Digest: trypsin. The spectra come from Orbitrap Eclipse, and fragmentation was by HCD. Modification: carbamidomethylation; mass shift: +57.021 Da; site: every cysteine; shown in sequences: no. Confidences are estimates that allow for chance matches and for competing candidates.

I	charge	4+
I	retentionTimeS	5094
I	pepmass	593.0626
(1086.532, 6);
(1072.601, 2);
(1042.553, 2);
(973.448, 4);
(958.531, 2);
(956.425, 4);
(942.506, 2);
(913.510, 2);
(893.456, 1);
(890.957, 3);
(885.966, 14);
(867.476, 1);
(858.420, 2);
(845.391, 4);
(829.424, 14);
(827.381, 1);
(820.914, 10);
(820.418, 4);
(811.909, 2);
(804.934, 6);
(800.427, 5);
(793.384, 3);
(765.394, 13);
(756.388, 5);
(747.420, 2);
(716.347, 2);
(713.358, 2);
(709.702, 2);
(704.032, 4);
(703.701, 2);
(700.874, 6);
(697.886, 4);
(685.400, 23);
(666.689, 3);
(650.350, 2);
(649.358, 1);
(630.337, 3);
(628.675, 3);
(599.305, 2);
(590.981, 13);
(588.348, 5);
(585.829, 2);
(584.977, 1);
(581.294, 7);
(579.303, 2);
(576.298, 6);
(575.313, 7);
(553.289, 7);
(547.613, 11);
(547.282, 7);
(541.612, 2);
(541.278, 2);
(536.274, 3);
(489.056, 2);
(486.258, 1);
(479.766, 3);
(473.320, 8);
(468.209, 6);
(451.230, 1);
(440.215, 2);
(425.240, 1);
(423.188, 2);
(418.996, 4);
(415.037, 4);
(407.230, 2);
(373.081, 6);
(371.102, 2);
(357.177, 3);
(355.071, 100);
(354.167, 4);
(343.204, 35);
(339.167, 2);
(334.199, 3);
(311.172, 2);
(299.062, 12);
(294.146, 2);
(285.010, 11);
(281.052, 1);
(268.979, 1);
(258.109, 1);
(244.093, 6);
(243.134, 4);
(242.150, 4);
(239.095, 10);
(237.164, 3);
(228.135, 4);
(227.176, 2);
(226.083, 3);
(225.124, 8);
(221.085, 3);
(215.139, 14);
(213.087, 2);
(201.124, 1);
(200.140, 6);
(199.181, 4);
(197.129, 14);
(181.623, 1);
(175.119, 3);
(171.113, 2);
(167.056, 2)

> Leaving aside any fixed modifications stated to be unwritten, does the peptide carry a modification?
No.

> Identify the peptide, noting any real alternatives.
ELENIIQETEKELDPDGLRK
How sure: almost certain

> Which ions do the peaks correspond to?
343.204 y6^2; 685.400 y6; 829.424 y14^2; 215.139 a2; 885.966 y15^2; 765.394 y13^2; 590.981 y15^3; 820.914 y14-17^2; 473.320 y4; 225.124 b2-18; 553.289 y14^3; 581.294 b5-18; 244.093 internal EN; 200.140 y3-17^2; 468.209 b4-18; 700.874 y12^2; 800.427 y7; 588.348 y5; 756.388 y13-18^2; 242.150 internal IQ; 243.134 b2; 199.181 internal II-28; 354.167 b3-18; 228.135 internal NI; 820.418 y14-18^2; 628.675 y16^3; 226.083 internal EN-18; 357.177 internal LEN; 237.164 y4^2; 666.689 y17^3; 334.199 y6-18^2; 339.167 internal LEN-18; 709.702 y18^3; 599.305 b5; 585.829 y10^2; 1042.553 y9; 227.176 internal II; 171.113 internal GL; 650.350 y11^2; 213.087 internal DP; 913.510 y8; 942.506 y16^2; 486.258 internal KELD; 258.109 internal QE

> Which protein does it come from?
Endoplasmic reticulum lectin (H671_1g1553, A0A061IMM8), residues 464 to 483.